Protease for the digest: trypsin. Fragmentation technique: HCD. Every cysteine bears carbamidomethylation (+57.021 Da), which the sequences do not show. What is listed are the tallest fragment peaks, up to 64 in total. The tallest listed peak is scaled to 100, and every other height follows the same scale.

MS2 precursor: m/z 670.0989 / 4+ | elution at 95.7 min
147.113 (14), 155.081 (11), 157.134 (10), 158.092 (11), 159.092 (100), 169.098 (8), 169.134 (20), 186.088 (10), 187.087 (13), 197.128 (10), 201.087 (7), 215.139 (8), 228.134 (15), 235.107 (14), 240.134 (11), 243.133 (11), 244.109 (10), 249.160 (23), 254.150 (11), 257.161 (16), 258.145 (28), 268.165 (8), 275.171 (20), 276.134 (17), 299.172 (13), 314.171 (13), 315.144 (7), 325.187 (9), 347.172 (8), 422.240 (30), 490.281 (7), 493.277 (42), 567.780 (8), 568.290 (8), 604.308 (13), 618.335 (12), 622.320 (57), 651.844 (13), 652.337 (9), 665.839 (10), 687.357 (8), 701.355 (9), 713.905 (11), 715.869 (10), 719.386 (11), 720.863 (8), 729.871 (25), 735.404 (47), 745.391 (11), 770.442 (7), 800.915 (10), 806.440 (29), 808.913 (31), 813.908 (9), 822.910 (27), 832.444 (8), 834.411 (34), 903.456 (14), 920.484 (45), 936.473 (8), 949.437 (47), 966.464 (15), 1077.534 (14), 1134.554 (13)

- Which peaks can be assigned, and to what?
  147.11 y1, 275.17 y2, 422.24 y3, 493.28 y4, 622.32 y5, 735.40 y6, 806.44 y7, 920.48 y8, 687.36 y19+++, 490.28 b4, 618.34 b6, 719.39 b7, 834.41 b8, 949.44 b9, 1077.53 b10, 1134.55 b11, 567.78 b11++, 665.84 b13++, 701.36 b14++, 729.87 b15++, 822.91 b16++, 936.47 b18++, 257.16 y2-H2O, 258.15 y2-NH3, 604.31 y5-H2O, 903.46 y8-NH3, 720.86 b15-H2O++, 813.91 b16-H2O++, 249.16 a2, 155.08 internal GP, 158.09 internal NA-CO, 169.13 internal PV-CO, 186.09 internal NA, 197.13 internal PV, 201.09 internal EA, 215.14 internal LE-CO, 228.13 internal IN, 243.13 internal LE, 244.11 internal GW, 254.15 internal GPV, 268.17 internal PVA, 276.13 internal FQ, 299.17 internal INA, 314.17 internal ALE, 315.14 internal AGW, 325.19 internal GPVA, 347.17 internal AFQ, 159.09 imm. W

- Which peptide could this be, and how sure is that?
  LYGRGATDDKGPVAGWINALEAFQK
Estimated confidence: firm, 99%
Other possibilities: none in contention

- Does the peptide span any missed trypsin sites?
  No cut occurred after R4 and K10, so the count is 2.

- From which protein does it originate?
  Cytosolic non-specific dipeptidase (CNDP2, F7B5P1), residues 125 to 149 (not unique: other genes encoding it, 1).

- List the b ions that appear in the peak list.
  b4, b6, b7, b8, b9, b10, b11, b13, b14, b15, b16 and b18.

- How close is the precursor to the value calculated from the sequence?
  The calculated m/z equals 670.0988; accordingly, the error equals +0.2 ppm.